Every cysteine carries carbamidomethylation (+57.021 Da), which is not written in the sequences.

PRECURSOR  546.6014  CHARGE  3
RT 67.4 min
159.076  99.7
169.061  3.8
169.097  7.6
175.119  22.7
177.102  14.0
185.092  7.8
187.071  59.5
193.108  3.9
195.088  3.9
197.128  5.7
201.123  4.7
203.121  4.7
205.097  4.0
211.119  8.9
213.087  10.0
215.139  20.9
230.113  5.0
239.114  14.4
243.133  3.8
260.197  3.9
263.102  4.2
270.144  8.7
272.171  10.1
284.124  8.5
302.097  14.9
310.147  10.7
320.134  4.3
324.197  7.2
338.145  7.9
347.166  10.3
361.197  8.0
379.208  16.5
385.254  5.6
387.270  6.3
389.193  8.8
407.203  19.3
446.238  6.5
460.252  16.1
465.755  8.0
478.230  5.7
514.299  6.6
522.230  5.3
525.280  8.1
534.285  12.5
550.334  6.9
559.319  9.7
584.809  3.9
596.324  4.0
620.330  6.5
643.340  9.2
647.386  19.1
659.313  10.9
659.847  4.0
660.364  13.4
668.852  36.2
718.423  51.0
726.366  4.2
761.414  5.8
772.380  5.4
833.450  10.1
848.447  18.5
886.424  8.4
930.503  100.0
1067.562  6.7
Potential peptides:
1. DADPATHPDAPYVIR (almost certain)
Monoisotopic mass: 1636.7845 Da; Mass error: -1.3 ppm; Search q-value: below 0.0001; From protein: Glutamate--tRNA ligase 2 (gltX2, Q5LRH2); Neutral mass: 1636.782 Da; Order taken from the database: D1-A2, V13-I14
Assignments: 159.076 -> a(2), 169.061 -> b(2)-18, 169.097 -> int PA, 175.119 -> y(1), 185.092 -> int DP-28, 187.071 -> b(2), 211.119 -> int TH-28, 213.087 -> int DP, 239.114 -> int TH, 270.144 -> int PAT, 284.124 -> int ADP, 302.097 -> b(3), 324.197 -> y(5)^2+, 387.270 -> y(3), 407.203 -> int PATH, 446.238 -> y(12)^3+, 465.755 -> y(8)^2+, 525.280 -> y(9)-18^2+, 534.285 -> y(9)^2+, 550.334 -> y(4), 584.809 -> y(10)^2+, 620.330 -> y(11)^2+, 647.386 -> y(5), 659.847 -> y(12)-18^2+, 668.852 -> y(12)^2+, 718.423 -> y(6), 726.366 -> y(13)^2+, 833.450 -> y(7), 930.503 -> y(8), 1067.562 -> y(9)
Likely interfering peptide: ELSTTVLGDR [z=2] - 243.133 -> b(2), 347.166 -> y(3), 460.252 -> y(4), 559.319 -> y(5), 660.364 -> y(6), 761.414 -> y(7), 848.447 -> y(8)

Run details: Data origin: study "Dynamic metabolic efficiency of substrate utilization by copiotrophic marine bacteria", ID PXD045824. The study covers Alteromonas macleodii and Ruegeria pomeroyi DSS-3. Sample conditions: strain: DSS-3; material: cells; medium: acetate. Digestion protease: trypsin. Instrument of acquisition: Orbitrap Fusion.